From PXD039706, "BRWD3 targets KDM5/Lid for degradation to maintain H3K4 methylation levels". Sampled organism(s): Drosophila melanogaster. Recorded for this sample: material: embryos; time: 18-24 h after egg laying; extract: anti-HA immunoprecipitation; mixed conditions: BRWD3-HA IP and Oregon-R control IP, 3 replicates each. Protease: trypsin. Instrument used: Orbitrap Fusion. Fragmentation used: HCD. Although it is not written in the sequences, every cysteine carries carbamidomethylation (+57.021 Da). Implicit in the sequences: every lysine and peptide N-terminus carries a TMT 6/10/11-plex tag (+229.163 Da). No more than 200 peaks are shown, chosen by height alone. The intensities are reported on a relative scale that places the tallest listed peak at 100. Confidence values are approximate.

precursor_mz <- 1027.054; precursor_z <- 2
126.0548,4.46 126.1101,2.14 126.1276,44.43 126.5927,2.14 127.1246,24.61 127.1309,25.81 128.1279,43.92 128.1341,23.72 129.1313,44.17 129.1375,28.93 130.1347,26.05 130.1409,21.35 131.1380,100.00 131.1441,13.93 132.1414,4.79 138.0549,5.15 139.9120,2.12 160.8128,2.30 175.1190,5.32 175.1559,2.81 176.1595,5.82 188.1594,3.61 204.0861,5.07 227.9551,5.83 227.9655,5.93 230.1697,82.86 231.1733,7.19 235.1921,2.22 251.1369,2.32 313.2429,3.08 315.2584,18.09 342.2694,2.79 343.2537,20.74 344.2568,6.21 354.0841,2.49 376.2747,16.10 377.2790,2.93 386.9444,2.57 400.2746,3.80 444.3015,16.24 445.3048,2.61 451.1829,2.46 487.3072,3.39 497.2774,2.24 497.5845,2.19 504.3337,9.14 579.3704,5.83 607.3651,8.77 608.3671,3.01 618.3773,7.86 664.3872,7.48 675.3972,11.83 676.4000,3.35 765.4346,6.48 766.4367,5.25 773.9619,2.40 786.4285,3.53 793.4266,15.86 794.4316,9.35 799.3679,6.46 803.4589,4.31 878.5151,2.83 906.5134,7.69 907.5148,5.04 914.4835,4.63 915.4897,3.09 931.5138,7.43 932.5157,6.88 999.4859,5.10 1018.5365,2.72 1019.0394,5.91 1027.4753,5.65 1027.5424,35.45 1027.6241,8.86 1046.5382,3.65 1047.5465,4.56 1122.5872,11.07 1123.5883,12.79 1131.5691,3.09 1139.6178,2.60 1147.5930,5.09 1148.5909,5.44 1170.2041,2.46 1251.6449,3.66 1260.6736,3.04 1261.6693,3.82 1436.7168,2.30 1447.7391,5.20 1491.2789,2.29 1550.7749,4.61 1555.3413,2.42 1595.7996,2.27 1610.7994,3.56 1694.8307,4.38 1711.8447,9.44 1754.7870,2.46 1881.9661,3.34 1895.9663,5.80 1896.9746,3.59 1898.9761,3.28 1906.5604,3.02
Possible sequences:
- ITYGEITDQQGNQK, confident
Formula: C83[13C]8H147N21[15N]2O30; Calculated monoisotopic mass: 2052.0893 Da; Bond coverage: 13 of 13; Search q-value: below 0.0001; From protein: Single-stranded DNA-binding protein, mitochondrial (mtSSB, P54622); Observed mass: 2052.093 Da; Residues the ladder does not order: none
Ion assignments:
y1 376.2747
y2 504.3337
y3 618.3773
y4 675.3972
y5 803.4589
y6 931.5138
y7 1046.5382
y8 1147.5930
y9 1260.6736
b1 343.2537
b2 444.3015
b3 607.3651
b4 664.3872
b5 793.4266
b6 906.5134
b8 1122.5872
y2-NH3 487.3072
y5-NH3 786.4285
y6-NH3 914.4835
a1 315.2584
a3 579.3704
a5 765.4346
a6 878.5151
prec-NH3++ 1018.5365
internal TYGE 451.1829
whole tag 230.1697
reporter ion 126.1276
reporter ion 127.1246
reporter ion 127.1309
reporter ion 128.1279
reporter ion 128.1341
reporter ion 129.1313
reporter ion 129.1375
reporter ion 130.1347
reporter ion 130.1409
reporter ion 131.1380
reporter ion 131.1441
reporter ion isotope 132.1414
whole tag isotope 231.1733
b1 isotope 344.2568
y1 isotope 377.2790
b2 isotope 445.3048
b3 isotope 608.3671
y4 isotope 676.4000
a5 isotope 766.4367
b5 isotope 794.4316
b6 isotope 907.5148
y6-NH3 isotope 915.4897
y6 isotope 932.5157
prec-NH3++ isotope 1019.0394
y7 isotope 1047.5465
b8 isotope 1123.5883
y8 isotope 1148.5909
y9 isotope 1261.6693